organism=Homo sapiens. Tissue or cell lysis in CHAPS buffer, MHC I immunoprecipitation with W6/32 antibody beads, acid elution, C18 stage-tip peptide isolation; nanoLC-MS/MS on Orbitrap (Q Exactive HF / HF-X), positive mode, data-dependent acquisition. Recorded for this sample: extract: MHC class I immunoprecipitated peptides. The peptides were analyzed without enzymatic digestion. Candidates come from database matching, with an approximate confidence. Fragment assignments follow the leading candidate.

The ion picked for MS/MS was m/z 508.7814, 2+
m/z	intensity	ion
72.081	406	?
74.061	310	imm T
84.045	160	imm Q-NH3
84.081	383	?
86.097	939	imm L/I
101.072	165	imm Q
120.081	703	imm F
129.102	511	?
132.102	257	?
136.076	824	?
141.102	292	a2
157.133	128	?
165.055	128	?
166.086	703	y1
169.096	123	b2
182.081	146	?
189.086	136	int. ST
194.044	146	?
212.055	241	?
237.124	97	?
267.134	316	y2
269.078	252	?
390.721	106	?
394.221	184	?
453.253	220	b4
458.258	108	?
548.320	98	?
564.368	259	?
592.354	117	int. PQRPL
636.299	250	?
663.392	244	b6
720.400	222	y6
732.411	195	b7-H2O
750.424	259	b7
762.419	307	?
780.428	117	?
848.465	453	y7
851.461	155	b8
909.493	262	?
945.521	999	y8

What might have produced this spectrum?
APQRPLSTF [99%]

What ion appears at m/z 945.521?
The peak at m/z 945.521 is y8: the last 8 residues (PQRPLSTF), charge 1+.